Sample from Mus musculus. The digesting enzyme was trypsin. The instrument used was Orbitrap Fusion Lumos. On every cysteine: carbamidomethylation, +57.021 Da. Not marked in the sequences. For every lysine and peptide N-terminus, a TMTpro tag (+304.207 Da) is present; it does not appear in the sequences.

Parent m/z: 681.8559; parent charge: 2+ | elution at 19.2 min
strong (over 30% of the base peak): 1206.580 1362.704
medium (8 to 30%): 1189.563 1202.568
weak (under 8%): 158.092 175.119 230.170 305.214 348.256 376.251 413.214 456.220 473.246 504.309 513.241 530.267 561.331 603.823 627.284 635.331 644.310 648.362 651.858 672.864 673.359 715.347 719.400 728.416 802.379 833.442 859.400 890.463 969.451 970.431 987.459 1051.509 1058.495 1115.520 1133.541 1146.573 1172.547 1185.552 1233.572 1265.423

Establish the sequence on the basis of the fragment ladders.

The 2+ precursor at m/z 681.8559 corresponds to a neutral mass of 1361.697 Da.

Series: y; read from: C-terminus; start: water plus a proton (19.018):
y1 175.119: +156.101 = R
y? 473.246: +298.127 = a gap, left open
y? 530.267: +57.021 = G
y? 644.310: +114.043 = a gap consistent with N, or G + G
y? 715.347: +71.037 = A
y? 802.379: +87.032 = S
y? 859.400: +57.021 = G
y? 987.459: +128.059 = Q
Gap between the last y ion and the whole peptide (MH+): 375.25 = A with the terminal +304.21

Start at 1.007 (a proton) and follow the b series from the N-terminus:
b1 376.251: +375.244 = A with the terminal +304.21
b2 504.309: +128.058 = Q
b3 561.331: +57.022 = G
b4 648.362: +87.031 = S
b5 719.400: +71.038 = A
b? 833.442: +114.042 = a gap consistent with N, or G + G
b? 890.463: +57.021 = G

From these steps alone: AQGSA<114.042>G<298.127>R.

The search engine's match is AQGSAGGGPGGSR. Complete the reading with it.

The gap of 114.042 is GG, calculated 114.043.
The gap of 298.127 is PGGS, calculated 298.128.
Total: 1361.697 Da calculated, 1361.697 Da from the precursor.

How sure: 99%
Fragment annotation:
ion	m/z
y1-NH3	158.092
y1	175.119
tag ion	305.214
a1	348.256
b1	376.251
y5-NH3	456.220
y5	473.246
b2	504.309
y6-NH3	513.241
y6	530.267
b3	561.331
y8-NH3	627.284
y8	644.310
b4	648.362
y9	715.347
b5	719.400
y10	802.379
b7	833.442
y11	859.400
b8	890.463
y12-H2O	969.451
y12-NH3	970.431
y12	987.459
precursor	1362.704